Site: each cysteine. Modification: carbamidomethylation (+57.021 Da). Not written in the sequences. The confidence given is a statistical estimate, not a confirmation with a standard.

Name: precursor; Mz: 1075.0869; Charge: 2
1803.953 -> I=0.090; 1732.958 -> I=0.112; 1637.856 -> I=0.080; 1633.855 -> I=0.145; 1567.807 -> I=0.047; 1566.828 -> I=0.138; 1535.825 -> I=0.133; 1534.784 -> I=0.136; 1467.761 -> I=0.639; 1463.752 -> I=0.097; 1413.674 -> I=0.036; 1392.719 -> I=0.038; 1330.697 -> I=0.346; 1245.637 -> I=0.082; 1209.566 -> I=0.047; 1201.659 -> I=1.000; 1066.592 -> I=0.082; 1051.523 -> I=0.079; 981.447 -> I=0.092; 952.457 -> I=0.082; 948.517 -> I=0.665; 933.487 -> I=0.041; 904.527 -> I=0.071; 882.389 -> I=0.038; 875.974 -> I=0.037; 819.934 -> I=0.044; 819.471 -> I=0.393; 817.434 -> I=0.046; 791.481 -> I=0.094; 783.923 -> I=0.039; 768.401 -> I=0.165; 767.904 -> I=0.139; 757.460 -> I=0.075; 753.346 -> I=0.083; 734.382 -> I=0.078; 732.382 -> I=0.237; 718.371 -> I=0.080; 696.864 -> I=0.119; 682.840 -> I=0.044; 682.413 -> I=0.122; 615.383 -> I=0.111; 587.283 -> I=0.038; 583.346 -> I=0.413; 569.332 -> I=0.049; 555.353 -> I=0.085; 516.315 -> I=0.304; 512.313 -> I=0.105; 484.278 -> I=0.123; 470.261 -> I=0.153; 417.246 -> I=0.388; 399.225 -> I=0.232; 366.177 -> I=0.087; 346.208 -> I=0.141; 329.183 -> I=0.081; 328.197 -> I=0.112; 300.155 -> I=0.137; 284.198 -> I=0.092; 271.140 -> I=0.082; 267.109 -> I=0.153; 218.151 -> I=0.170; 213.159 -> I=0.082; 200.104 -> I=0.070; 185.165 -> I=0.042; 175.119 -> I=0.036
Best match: VLADLAVHEPEAFAAVVAQAK
ID confidence: 0.99
Mods: none; Formula: C98H157N25O29; Calculated mass: 2148.1579 Da; Mass error: +0.6 ppm; Share of listed intensity explained: 86%; Bond coverage: 16 of 20; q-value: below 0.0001; Protein: Large ribosomal subunit protein bL20 (rplT, A1B4C1); Protein positions: 96-116; Species: Paracoccus denitrificans; Neutral mass: 2148.159 Da; Stretches of unproven order: V1-L2, P10-A12, A20-K21
What each peak is: a2 185.165, AQ internal 200.104, b2 213.159, y2 218.151, HE internal 267.109, AQA internal 271.140, b3 284.198, LAD internal 300.155, y3-H2O 328.197, y3-NH3 329.183, y3 346.208, VHE internal 366.177, b4 399.225, y4 417.246, b5 512.313, y5 516.315, a6 555.353, b6 583.346, PEAFAA internal 587.283, y6 615.383, b7 682.413, b13++ 696.864, b14++ 732.382, y14++ 734.382, y8 757.460, b15++ 767.904, b15++ M+1 768.401, y15++ 783.923, a8 791.481, b16++ 817.434, b8 819.471, y17++ 875.974, y9 904.527, y18++ 933.487, b9 948.517, y12 1201.659, b12 1245.637, y13 1330.697, b13 1392.719, b14 1463.752, y14 1467.761, b15 1534.784, y15 1566.828, b16 1633.855, y16 1637.856, b18 1803.953

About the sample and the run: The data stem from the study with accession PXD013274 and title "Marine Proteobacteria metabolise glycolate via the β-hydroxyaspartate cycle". The specimen is from Paracoccus denitrificans PD1222. Recorded for this sample: strain: PD1222; material: cells; time: mid-exponential phase; extract: SDS lysate, tryptic peptides (SP3). The peptides come from proteins digested with trypsin. The spectra were recorded on Q Exactive.